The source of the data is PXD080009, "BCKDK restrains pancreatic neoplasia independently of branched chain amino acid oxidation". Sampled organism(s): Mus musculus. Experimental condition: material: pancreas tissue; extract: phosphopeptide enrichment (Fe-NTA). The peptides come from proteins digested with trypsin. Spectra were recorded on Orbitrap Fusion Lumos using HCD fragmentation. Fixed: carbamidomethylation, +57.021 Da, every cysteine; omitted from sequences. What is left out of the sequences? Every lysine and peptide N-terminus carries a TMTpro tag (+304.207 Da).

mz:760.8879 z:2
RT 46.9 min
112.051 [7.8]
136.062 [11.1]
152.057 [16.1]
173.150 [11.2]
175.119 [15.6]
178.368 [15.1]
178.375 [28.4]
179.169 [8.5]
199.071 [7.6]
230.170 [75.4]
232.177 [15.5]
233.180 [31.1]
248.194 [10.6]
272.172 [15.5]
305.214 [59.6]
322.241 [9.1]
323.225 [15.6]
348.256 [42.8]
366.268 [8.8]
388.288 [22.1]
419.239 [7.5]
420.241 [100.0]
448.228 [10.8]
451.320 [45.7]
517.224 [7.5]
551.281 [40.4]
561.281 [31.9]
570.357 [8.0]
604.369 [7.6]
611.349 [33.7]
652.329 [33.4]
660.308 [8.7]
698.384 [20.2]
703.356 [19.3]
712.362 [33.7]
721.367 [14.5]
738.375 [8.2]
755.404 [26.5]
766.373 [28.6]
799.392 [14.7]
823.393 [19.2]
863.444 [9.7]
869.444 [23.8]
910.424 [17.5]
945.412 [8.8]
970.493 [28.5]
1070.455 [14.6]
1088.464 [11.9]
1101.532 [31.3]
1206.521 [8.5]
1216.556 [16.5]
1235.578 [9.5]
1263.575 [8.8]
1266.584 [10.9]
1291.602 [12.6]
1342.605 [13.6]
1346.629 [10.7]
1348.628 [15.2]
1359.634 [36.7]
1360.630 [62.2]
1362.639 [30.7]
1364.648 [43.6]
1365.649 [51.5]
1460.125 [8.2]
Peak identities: {"y1 +K": 451.320, "y2 +C": 611.349, "y3 +S": 698.384, "y4 +G": 755.404, "y5 +N": 869.444, "y6 +T": 970.493, "y7 +M": 1101.532, "b1 +D": 420.241, "b2 +M": 551.281, "b3 +T": 652.329, "b4 +N": 766.373, "b5 +G": 823.393, "b6 +S": 910.424, "b7 +C": 1070.455, "y4-NH3": 738.375, "whole tag": 305.214}
Peptide candidates:
1. DMTNGSCK (confidence 99%)
PTMs: only the fixed ones
Bonds covered: 7 of 7
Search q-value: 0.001
Order not fixed by the main ion series: none